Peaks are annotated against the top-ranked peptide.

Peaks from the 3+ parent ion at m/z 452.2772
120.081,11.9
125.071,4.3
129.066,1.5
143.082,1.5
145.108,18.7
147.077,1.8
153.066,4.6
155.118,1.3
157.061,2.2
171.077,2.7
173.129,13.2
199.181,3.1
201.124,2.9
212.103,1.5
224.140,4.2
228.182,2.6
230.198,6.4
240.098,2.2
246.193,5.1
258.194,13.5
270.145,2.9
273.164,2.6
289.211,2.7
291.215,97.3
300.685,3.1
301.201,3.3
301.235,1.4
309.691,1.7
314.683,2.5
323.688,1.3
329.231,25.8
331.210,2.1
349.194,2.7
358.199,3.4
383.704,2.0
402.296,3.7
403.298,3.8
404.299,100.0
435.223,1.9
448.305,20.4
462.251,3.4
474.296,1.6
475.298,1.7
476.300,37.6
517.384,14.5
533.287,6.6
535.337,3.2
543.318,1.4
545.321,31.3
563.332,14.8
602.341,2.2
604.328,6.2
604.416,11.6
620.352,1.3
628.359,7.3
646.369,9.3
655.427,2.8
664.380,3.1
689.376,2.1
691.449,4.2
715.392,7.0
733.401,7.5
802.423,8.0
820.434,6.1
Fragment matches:
ion	m/z
y1 +K[+144.1021]	291.215
y2 +L	404.299
y3 +L	517.384
y4 +S	604.416
y5 +S	691.449
b1 +[+144.1021]-I	258.194
b2 +A	329.231
b3 +F	476.300
b4 +S	563.332
b5 +T	664.380
b4-H2O	545.321
b5-H2O	646.369
b6-H2O	733.401
b7-H2O	820.434
a1	230.198
a2	301.235
a3	448.305
a4	535.337
internal-SL-CO	173.129
internal-SL	201.124
imm(F)	120.081
whole tag	145.108
Ranked matches:
1. [+144.1021]-IAFSTSSLLK[+144.1021] (confidence 99%)
Modifications: an iTRAQ 4-plex tag on the N-terminus and an iTRAQ 4-plex tag on K10
Theoretical neutral mass: 1353.8111 Da
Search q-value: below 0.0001
Order not shown by the fragments: none

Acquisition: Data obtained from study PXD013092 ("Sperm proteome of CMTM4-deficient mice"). This one is from Mus musculus. Sample details: material: sperm; itraq mix: Cmtm4 knockout and wild type. The digesting enzyme was trypsin. Data were collected on Q Exactive.